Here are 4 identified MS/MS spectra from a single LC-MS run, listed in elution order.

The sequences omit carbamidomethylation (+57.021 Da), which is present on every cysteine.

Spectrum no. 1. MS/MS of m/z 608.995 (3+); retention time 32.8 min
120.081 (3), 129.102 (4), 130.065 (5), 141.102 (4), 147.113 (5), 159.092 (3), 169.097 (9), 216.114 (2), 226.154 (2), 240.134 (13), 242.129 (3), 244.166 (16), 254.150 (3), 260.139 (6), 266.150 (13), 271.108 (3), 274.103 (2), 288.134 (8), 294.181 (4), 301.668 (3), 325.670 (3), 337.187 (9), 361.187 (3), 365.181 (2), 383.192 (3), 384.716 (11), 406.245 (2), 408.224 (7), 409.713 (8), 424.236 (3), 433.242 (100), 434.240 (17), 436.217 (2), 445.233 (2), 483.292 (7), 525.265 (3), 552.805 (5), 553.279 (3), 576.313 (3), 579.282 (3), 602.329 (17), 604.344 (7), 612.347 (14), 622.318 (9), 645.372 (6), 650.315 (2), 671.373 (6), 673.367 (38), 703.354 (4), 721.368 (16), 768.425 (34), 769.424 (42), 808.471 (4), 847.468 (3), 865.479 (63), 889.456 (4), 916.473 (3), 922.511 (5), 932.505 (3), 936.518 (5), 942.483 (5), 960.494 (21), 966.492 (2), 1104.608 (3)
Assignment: WTPPAPAPAAPPSTPAAPK
How sure: confident, 99%
PTMs: none; Calculated mass: 1823.9570 Da; Organism: Homo sapiens
Fragment assignments: 433.24 y9(2+) | 865.48 y9 | 769.42 y17(2+) | 768.43 y8 | 960.49 b10 | 434.24 int. PPAPA | 244.17 y2 | 721.37 b7 | 266.15 int. PPA | 240.13 int. APA | 384.72 y8(2+) | 169.10 int. PA | 337.19 int. PAPA | 288.13 b2 | 408.22 int. PAPAA | 483.29 y5 | 671.37 y7 | 260.14 a2 | 942.48 b10-H2O | 147.11 y1 | 936.52 y10 | 552.81 y12(2+) | 129.10 y1-H2O | 141.10 int. PA-CO | 889.46 b9 | 703.35 b7-H2O | 553.28 b5 | 424.24 y9-H2O(2+) | 159.09 Imm-W | 1104.61 y12 | 383.19 int. PPST | 847.47 y9-H2O | 932.51 a10 | 525.27 int. PSTPAA | 226.15 y2-H2O

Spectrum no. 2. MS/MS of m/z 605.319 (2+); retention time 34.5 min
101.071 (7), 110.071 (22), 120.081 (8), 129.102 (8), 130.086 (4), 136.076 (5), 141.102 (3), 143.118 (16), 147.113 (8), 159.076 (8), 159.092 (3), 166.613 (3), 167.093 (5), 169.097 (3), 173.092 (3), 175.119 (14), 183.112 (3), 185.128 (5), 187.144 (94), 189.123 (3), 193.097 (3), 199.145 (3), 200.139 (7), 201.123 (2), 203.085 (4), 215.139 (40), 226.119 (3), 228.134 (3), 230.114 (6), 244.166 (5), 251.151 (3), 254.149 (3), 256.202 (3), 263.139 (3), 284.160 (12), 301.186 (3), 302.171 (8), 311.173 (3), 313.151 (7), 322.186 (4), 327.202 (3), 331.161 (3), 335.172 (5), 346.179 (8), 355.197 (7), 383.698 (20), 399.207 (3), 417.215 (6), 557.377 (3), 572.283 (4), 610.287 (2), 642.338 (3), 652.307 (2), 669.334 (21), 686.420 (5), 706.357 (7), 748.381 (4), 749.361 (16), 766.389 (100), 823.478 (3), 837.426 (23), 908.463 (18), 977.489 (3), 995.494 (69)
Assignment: TLSAAPPSYFR
How sure: confident, 99%
PTMs: none; Calculated mass: 1208.6190 Da; Organism: Homo sapiens
Fragment assignments: 766.39 y6 | 187.14 a2 | 995.49 y9 | 215.14 b2 | 837.43 y7 | 669.33 y5 | 383.70 y6(2+) | 908.46 y8 | 749.36 y6-NH3 | 175.12 y1 | 284.16 b3-H2O | 159.08 int. SA | 302.17 b3 | 120.08 Imm-F | 355.20 b4-H2O | 230.11 int. SAA | 136.08 Imm-Y | 335.17 y5(2+) | 572.28 y4 | 322.19 y2 | 748.38 y6-H2O | 977.49 y9-H2O | 183.11 int. LS-H2O | 141.10 int. AP-CO | 169.10 int. AP | 201.12 int. LS | 652.31 y5-NH3

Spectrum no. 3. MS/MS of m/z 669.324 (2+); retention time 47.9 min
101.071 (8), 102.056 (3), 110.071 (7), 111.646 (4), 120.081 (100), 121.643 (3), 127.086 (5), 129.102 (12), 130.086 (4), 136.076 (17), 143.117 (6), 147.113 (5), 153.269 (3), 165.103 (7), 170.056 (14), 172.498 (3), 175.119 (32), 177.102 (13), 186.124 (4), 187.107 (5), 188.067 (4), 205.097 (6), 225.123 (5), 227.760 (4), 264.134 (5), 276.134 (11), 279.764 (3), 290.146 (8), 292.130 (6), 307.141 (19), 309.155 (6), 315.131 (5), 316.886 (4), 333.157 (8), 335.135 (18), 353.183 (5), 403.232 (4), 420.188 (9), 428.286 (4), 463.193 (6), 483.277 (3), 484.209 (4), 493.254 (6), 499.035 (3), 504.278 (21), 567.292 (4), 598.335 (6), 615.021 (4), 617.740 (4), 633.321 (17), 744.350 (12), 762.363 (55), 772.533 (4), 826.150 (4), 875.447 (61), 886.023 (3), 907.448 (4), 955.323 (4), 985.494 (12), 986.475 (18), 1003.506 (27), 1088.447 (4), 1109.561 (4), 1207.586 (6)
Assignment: [Carbamyl]-SGFQIEETIDR
How sure: confident, 99%
PTMs: carbamylation on the N-terminus; Calculated mass: 1336.6259 Da; Organism: Homo sapiens
Fragment assignments: 120.08 Imm-F | 875.45 y7 | 762.36 y6 | 175.12 y1 | 1003.51 y8 | 504.28 y4 | 307.14 a3 | 335.14 b3 | 986.48 y8-NH3 | 633.32 y5 | 170.06 b2-H2O | 177.10 int. GF-CO | 985.49 y8-H2O | 744.35 y6-H2O | 276.13 int. FQ | 333.16 int. GFQ | 101.07 Imm-Q | 290.15 y2 | 1207.59 y10 | 205.10 int. GF | 463.19 b4 | 493.25 y8-H2O(2+) | 403.23 y3 | 188.07 b2 | 102.06 Imm-E

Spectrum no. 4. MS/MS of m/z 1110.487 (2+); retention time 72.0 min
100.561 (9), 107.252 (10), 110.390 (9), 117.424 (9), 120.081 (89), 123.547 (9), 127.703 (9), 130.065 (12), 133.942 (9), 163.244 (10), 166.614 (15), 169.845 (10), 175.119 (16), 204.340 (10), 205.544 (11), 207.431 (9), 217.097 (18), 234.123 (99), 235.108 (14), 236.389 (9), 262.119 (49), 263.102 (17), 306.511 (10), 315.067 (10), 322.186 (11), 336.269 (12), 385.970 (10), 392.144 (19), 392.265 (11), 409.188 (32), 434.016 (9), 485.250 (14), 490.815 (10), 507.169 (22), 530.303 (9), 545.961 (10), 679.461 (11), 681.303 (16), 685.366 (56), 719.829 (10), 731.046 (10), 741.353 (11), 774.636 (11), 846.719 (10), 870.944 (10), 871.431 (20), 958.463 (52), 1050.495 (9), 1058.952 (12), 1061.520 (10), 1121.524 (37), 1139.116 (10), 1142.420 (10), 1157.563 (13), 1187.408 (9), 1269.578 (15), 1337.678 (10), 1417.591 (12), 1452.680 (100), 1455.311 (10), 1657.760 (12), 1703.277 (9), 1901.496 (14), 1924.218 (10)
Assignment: NFFDEDPSFYSADSIYFR
How sure: confident, 99%
PTMs: none; Calculated mass: 2218.9484 Da; Organism: Homo sapiens
Fragment assignments: 1452.68 y12 | 234.12 a2 | 120.08 Imm-F | 685.37 y5 | 958.46 y8 | 262.12 b2 | 1121.52 y9 | 409.19 b3 | 507.17 int. FDED | 871.43 y7 | 392.14 int. FDE | 217.10 int. SF-H2O | 263.10 int. FD | 175.12 y1 | 485.25 y3 | 235.11 int. SF | 322.19 y2

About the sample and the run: Sample from Homo sapiens. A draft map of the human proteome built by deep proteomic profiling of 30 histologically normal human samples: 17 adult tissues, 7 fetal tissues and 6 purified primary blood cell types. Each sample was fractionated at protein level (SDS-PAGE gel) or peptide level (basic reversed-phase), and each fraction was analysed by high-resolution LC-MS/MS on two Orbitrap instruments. Fragmentation used: HCD.